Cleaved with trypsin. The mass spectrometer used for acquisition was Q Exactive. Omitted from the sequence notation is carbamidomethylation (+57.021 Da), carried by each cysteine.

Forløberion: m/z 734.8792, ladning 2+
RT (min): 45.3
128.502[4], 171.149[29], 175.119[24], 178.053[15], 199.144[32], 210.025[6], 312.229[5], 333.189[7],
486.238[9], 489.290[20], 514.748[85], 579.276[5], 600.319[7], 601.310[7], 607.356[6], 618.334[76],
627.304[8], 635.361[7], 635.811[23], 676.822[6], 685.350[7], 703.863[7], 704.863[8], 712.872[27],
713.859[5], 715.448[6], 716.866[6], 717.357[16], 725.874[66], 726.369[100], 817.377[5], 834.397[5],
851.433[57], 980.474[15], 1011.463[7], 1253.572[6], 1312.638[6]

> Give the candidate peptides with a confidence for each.
VVLEGHTDERGTR (very strong)

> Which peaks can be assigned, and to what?
parent-NH3²⁺ = 726.369 | y9²⁺ = 514.748 | y5 = 618.334 | parent-H2O²⁺ = 725.874 | b8 = 851.433 | b2 = 199.144 | a2 = 171.149 | y1 = 175.119 | y11²⁺ = 635.811 | y4 = 489.290 | b9 = 980.474 | y8²⁺ = 486.238 | y11-NH3²⁺ = 627.304 | y3 = 333.189 | y9-NH3 = 1011.463 | y5-NH3 = 601.310 | y5-H2O = 600.319 | y12²⁺ = 685.350 | b6 = 635.361 | a6 = 607.356 | y12-NH3²⁺ = 676.822 | y11-NH3 = 1253.572 | y7-NH3 = 817.377 | y7 = 834.397 | y10²⁺ = 579.276 | b3 = 312.229

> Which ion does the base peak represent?
The signal at m/z 726.369 corresponds to parent-NH3²⁺, namely the whole peptide after loss of ammonia.

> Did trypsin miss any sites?
The number of missed sites is 1: after R10.

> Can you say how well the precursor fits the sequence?
Calculated m/z: 734.8788; error: +0.6 ppm.